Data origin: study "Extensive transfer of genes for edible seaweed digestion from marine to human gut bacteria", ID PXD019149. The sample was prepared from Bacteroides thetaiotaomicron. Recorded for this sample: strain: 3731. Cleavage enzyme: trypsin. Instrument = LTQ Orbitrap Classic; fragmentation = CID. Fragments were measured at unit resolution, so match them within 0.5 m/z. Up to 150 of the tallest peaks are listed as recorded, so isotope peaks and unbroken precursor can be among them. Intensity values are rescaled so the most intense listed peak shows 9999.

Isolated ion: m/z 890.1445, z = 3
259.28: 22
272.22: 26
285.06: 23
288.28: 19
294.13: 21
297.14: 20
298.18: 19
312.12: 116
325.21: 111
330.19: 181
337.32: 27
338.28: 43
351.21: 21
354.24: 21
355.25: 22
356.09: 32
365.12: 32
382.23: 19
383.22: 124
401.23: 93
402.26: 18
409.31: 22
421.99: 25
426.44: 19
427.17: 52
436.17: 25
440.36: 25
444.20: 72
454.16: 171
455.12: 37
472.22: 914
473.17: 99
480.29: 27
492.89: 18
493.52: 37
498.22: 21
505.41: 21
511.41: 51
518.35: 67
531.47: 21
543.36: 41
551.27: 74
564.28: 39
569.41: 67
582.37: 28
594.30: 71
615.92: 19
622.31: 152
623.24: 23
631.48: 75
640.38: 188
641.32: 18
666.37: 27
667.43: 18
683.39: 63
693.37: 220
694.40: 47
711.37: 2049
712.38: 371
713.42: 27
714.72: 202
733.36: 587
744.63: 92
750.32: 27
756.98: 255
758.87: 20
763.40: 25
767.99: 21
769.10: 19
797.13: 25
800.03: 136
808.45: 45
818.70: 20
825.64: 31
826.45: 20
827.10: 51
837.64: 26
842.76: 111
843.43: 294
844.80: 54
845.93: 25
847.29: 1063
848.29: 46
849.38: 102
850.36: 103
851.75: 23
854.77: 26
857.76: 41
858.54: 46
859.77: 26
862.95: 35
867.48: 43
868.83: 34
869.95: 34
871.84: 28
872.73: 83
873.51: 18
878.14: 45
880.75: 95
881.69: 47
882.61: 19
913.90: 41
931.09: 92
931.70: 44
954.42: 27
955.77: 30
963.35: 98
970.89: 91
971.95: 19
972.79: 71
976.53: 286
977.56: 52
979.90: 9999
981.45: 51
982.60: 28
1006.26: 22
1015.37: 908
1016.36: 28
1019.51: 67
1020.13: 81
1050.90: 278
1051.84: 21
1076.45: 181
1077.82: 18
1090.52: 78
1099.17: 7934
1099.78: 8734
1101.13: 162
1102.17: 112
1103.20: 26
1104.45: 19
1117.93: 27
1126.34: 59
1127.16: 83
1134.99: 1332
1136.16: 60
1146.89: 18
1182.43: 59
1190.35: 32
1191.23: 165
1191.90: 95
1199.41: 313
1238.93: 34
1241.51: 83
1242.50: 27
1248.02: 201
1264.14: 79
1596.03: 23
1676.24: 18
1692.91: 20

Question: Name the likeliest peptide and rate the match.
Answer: {"AAEEAPAAPPAPPAPTKEEVLLTEIR": 0.99}

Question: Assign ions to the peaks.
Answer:
* 472.22 = b5
* 473.17 = b5+i
* 693.37 = b8-18
* 694.40 = b8-18+i
* 711.37 = b8
* 712.38 = b8+i
* 714.72 = y12(2+)
* 733.36 = y21(3+)
* 756.98 = y22(3+)
* 843.43 = y7
* 847.29 = y15(2+)
* 976.53 = b11
* 977.56 = b11+i
* 979.90 = y18(2+)
* 1015.37 = y19(2+)
* 1050.90 = y20(2+)
* 1099.17 = y21(2+)
* 1134.99 = y22(2+)
* 1199.41 = y23(2+)
* 1248.02 = b25(2+)

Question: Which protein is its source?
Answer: Large-conductance mechanosensitive channel (mscL, Q89ZV7), residues 116 to 141.

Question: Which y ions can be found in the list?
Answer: y7, y12, y15, y18, y19, y20, y21, y22 and y23.